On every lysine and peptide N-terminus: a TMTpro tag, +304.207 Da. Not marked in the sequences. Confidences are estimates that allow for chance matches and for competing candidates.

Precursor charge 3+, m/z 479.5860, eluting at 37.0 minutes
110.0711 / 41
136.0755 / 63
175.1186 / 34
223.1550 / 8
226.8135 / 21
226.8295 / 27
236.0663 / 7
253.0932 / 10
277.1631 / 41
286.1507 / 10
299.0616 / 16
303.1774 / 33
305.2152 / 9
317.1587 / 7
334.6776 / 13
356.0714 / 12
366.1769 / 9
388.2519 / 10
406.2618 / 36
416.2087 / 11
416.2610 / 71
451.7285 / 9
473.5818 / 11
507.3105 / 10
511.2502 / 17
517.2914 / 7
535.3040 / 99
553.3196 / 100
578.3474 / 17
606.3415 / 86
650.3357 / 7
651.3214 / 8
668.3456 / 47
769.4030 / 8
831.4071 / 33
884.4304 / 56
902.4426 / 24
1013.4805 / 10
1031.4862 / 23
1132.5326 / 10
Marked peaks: 110.0711 imm H | 136.0755 imm Y | 175.1186 y1 | 253.0932 internal DH | 277.1631 y4++ | 286.1507 y2-NH3 | 303.1774 y2 | 305.2152 tag ion | 334.6776 y5++ | 366.1769 internal DHL | 406.2618 b1 | 416.2087 y6++ | 416.2610 y3 | 451.7285 y7++ | 473.5818 precursor-H2O+++ | 507.3105 a2 | 511.2502 b6++ | 517.2914 b2-H2O | 535.3040 b2 | 553.3196 y4 | 578.3474 a3 | 606.3415 b3 | 650.3357 y5-H2O | 651.3214 y5-NH3 | 668.3456 y5 | 769.4030 b4 | 831.4071 y6 | 884.4304 b5 | 902.4426 y7 | 1013.4805 y8-H2O | 1031.4862 y8
Candidates:
1) TEAYDHLQR [firm]
Molecular formula: C56[13C]7H98N16[15N]2O20
Calculated monoisotopic mass: 1435.7380 Da
Backbone bonds with an ion: 8 of 8
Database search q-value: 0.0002
Protein: ABC transporter ATP-binding protein (Bd1529, Q6MMU4)
Taxon: Bdellovibrio bacteriovorus
Observed mass: 1435.736 Da
Order not fixed by the main ion series: none

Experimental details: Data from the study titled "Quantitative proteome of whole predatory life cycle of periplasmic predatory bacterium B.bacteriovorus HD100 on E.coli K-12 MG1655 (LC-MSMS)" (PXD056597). Sampled organism(s): Bdellovibrio bacteriovorus HD100. Conditions of this sample: strain: HD100 and K-12 MG1655; material: cell pellet; genotype: wild type; medium: Ca/HEPES buffer. Peptides were produced with trypsin as the protease. Spectrometer: Orbitrap Fusion Lumos.